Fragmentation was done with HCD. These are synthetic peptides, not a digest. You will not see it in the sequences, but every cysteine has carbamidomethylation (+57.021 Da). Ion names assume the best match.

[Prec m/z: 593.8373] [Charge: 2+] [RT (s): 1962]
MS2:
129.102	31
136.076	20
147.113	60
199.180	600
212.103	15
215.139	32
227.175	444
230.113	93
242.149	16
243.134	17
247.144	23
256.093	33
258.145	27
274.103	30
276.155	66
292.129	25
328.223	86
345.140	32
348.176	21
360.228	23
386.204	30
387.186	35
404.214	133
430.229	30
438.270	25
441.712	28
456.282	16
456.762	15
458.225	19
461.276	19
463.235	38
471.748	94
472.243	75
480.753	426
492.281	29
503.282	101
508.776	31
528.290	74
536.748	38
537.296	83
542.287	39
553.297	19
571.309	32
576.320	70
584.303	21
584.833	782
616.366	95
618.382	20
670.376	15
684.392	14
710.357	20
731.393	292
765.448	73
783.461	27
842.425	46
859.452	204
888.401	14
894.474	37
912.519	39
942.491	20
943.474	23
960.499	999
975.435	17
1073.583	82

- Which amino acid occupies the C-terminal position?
  Lysine, K.

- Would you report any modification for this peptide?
  No.

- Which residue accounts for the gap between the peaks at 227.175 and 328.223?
  A gap of 101.048 fits threonine (T), residue mass 101.048.

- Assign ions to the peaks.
  147.11 is y1 +K, 276.16 is y2 +E, 404.21 is y3 +Q, 503.28 is y4 +V, 616.37 is y5 +L, 731.39 is y6 +D, 859.45 is y7 +Q, 430.23 is y7^2, 960.50 is y8 +T, 480.75 is y8^2, 1073.58 is y9 +L, 537.30 is y9^2, 227.18 is b2 +LL, 328.22 is b3 +T, 456.28 is b4 +Q, 571.31 is b5 +D, 684.39 is b6 +L, 783.46 is b7 +V, 129.10 is y1-H2O, 258.15 is y2-H2O, 386.20 is y3-H2O, 387.19 is y3-NH3, 842.43 is y7-NH3, 942.49 is y8-H2O, 943.47 is y8-NH3, 471.75 is y8-H2O^2, 472.24 is y8-NH3^2, 528.29 is y9-H2O^2, 438.27 is b4-H2O, 553.30 is b5-H2O, 765.45 is b7-H2O, 199.18 is a2, 584.83 is parent-H2O^2, 212.10 is TQ-H2O internal, 215.14 is LT internal, 230.11 is TQ internal, 345.14 is TQD internal, 458.23 is LTQD internal

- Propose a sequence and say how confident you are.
  LLTQDLVQEK
Match confidence: secure, 99%
Other contenders: none

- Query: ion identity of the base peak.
  The signal at m/z 960.499 is annotated y8: the last 8 residues (TQDLVQEK), charge 1+.

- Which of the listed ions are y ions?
  y1, y2, y3, y4, y5, y6, y7, y8 and y9.

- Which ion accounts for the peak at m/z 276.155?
  It is y2 at m/z 276.155: the last 2 residues (EK), charge 1+.

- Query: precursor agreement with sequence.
  The theoretical value, m/z 593.8375, yields a relative error of -0.4 ppm.